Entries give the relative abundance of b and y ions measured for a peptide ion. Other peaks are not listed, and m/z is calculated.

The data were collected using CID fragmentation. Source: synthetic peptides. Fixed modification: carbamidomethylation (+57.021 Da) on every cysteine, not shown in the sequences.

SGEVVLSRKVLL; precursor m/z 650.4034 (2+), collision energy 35
1168.705,1% "b11"
1155.746,1% "y10"
1055.621,17% "b10"
1026.703,4% "y9"
956.552,27% "b9"
927.635,35% "y8"
828.567,64% "y7"
828.457,64% "b8"
715.482,32% "y6"
672.356,2% "b7"
628.450,9% "y5"
606.887,4% "y11(2+)"
585.324,33% "b6"
584.856,72% "b11(2+)"
578.377,7% "y10(2+)"
528.314,100% "b10(2+)"
478.780,5% "b9(2+)"
472.349,23% "y4"
472.240,23% "b5"
464.321,8% "y8(2+)"
414.787,2% "y7(2+)"
414.732,2% "b8(2+)"
373.172,26% "b4"
358.245,1% "y6(2+)"
344.254,1% "y3"
274.103,20% "b3"
245.186,5% "y2"

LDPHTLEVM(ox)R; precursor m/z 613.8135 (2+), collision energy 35
1113.536,1% "y9"
1052.508,1% "b9"
998.509,1% "y8"
905.473,1% "b8"
901.456,1% "y7"
806.404,1% "b7"
764.397,7% "y6"
677.362,1% "b6"
663.349,3% "y5"
564.278,1% "b5"
557.271,1% "y9(2+)"
550.265,3% "y4"
526.758,1% "b9(2+)"
499.758,100% "y8(2+)"
463.230,1% "b4"
453.240,1% "b8(2+)"
451.232,2% "y7(2+)"
421.223,1% "y3"
339.184,1% "b6(2+)"
332.178,1% "y5(2+)"
326.171,2% "b3"
322.154,1% "y2"
282.642,1% "b5(2+)"
229.118,1% "b2"
175.119,1% "y1"

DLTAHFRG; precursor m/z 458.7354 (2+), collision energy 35
841.432,1% "b7"
801.437,1% "y7"
688.353,60% "y6"
685.330,3% "b6"
587.305,59% "y5"
538.262,12% "b5"
516.268,73% "y4"
421.219,14% "b7(2+)"
401.222,48% "y7(2+)"
401.203,48% "b4"
379.209,39% "y3"
344.680,100% "y6(2+)"
343.169,1% "b6(2+)"
330.166,14% "b3"
294.156,17% "y5(2+)"
258.638,37% "y4(2+)"
232.140,4% "y2"
229.118,19% "b2"

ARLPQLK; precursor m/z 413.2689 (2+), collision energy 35
754.493,1% "y6"
679.425,96% "b6"
598.392,17% "y5"
566.341,100% "b5"
485.308,17% "y4"
438.282,3% "b4"
388.255,3% "y3"
377.750,2% "y6(2+)"
341.230,16% "b3"
340.216,8% "b6(2+)"
299.700,1% "y5(2+)"
283.674,16% "b5(2+)"
260.197,23% "y2"
243.158,3% "y4(2+)"
228.146,18% "b2"
219.645,2% "b4(2+)"
147.113,25% "y1"

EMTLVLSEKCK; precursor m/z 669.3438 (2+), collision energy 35
1208.638,1% "y10"
1191.575,8% "b10"
1077.597,18% "y9"
1031.544,2% "b9"
976.550,21% "y8"
903.449,3% "b8"
863.466,55% "y7"
774.407,2% "b7"
764.397,100% "y6"
687.375,4% "b6"
651.313,90% "y5"
604.823,15% "y10(2+)"
596.291,3% "b10(2+)"
574.291,14% "b5"
564.281,13% "y4"
539.302,38% "y9(2+)"
516.276,1% "b9(2+)"
488.778,5% "y8(2+)"
475.222,8% "b4"
435.238,18% "y3"
432.236,3% "y7(2+)"
382.702,2% "y6(2+)"
362.138,7% "b3"
326.160,9% "y5(2+)"
307.143,15% "y2"
261.090,3% "b2"

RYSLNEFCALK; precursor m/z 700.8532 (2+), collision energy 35
1254.594,96% "b10"
1244.598,13% "y10"
1141.510,100% "b9"
1081.535,5% "y9"
1070.472,28% "b8"
994.503,4% "y8"
910.442,37% "b7"
881.419,6% "y7"
767.376,4% "y6"
763.373,65% "b6"
638.333,32% "y5"
634.331,13% "b5"
627.800,4% "b10(2+)"
571.258,10% "b9(2+)"
541.271,1% "y9(2+)"
535.740,9% "b8(2+)"
520.288,8% "b4"
497.755,2% "y8(2+)"
491.265,20% "y4"
455.725,6% "b7(2+)"
441.213,1% "y7(2+)"
407.204,3% "b3"
384.191,1% "y6(2+)"
382.190,2% "b6(2+)"
331.234,12% "y3"
320.172,3% "b2"
317.669,2% "b5(2+)"
260.197,10% "y2"

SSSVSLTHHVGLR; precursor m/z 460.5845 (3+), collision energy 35
1019.574,1% "y9"
936.453,1% "b9"
932.542,1% "y8"
819.458,1% "y7"
799.394,1% "b8"
718.411,1% "y6"
662.336,1% "b7"
646.857,8% "y12(2+)"
603.341,100% "y11(2+)"
603.317,100% "b12(2+)"
581.352,3% "y5"
561.288,4% "b6"
559.825,23% "y10(2+)"
518.265,2% "b10(2+)"
510.291,50% "y9(2+)"
468.730,1% "b9(2+)"
466.775,1% "y8(2+)"
448.204,88% "b5"
444.293,5% "y4"
410.233,8% "y7(2+)"
400.201,1% "b8(2+)"
361.172,2% "b4"
359.709,4% "y6(2+)"
345.224,4% "y3"
291.180,2% "y5(2+)"
288.203,1% "y2"
262.103,2% "b3"
175.119,10% "y1"
175.071,10% "b2"
173.116,1% "y3(2+)"
144.605,1% "y2(2+)"

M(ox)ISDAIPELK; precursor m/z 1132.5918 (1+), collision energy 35
986.486,10% "b9"
985.556,1% "y9"
873.402,7% "b8"
872.472,6% "y8"
785.440,4% "y7"
744.360,1% "b7"
670.413,22% "y6"
647.307,11% "b6"
599.376,5% "y5"
534.223,8% "b5"
486.292,100% "y4"
463.186,1% "b4"
389.239,1% "y3"
348.159,1% "b3"

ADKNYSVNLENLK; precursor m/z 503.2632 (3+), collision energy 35
1193.616,1% "y10"
1079.573,1% "y9"
1005.500,1% "b9"
916.510,1% "y8"
892.416,5% "b8"
829.478,9% "y7"
778.373,28% "b7"
730.409,100% "y6"
718.873,5% "y12(2+)"
681.338,4% "b12(2+)"
679.305,28% "b6"
661.359,30% "y11(2+)"
624.796,3% "b11(2+)"
616.366,40% "y5"
597.312,6% "y10(2+)"
592.273,8% "b5"
567.775,3% "b10(2+)"
540.290,1% "y9(2+)"
503.282,1% "y4"
503.254,1% "b9(2+)"
458.759,5% "y8(2+)"
446.712,23% "b8(2+)"
429.209,6% "b4"
415.243,16% "y7(2+)"
389.690,22% "b7(2+)"
374.240,10% "y3"
365.708,43% "y6(2+)"
340.156,15% "b6(2+)"
315.166,1% "b3"
308.687,7% "y5(2+)"
296.640,1% "b5(2+)"
260.197,4% "y2"
252.145,1% "y4(2+)"
215.108,1% "b4(2+)"
187.071,4% "b2"
158.087,1% "b3(2+)"
147.113,1% "y1"

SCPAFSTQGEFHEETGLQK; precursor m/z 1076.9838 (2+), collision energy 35
1905.898,5% "y17"
1878.796,8% "b17"
1808.845,2% "y16"
1765.712,1% "b16"
1737.808,10% "y15"
1708.691,4% "b15"
1607.643,12% "b14"
1590.740,32% "y14"
1503.707,14% "y13"
1478.600,8% "b13"
1402.660,8% "y12"
1349.558,8% "b12"
1274.601,31% "y11"
1217.580,5% "y10"
1212.499,2% "b11"
1088.537,13% "y9"
1065.431,2% "b10"
1033.468,3% "y18(2+)"
1003.931,6% "b18(2+)"
953.453,100% "y17(2+)"
941.469,15% "y8"
939.902,1% "b17(2+)"
936.388,1% "b9"
904.926,1% "y16(2+)"
883.360,1% "b16(2+)"
879.367,2% "b8"
869.408,8% "y15(2+)"
854.849,1% "b15(2+)"
804.410,10% "y7"
804.325,10% "b14(2+)"
795.873,5% "y14(2+)"
752.357,1% "y13(2+)"
751.308,2% "b7"
739.804,1% "b13(2+)"
701.833,1% "y12(2+)"
675.367,6% "y6"
675.283,6% "b12(2+)"
650.260,2% "b6"
609.293,1% "y10(2+)"
563.228,3% "b5"
546.325,7% "y5"
445.277,3% "y4"
416.160,2% "b4"
388.255,1% "y3"
345.123,1% "b3"

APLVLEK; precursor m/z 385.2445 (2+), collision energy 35
698.445,7% "y6"
623.376,3% "b6"
601.392,39% "y5"
494.334,1% "b5"
488.308,13% "y4"
389.239,2% "y3"
381.250,1% "b4"
349.726,100% "y6(2+)"
301.200,4% "y5(2+)"
282.181,5% "b3"
276.155,1% "y2"
169.097,11% "b2"
147.113,2% "y1"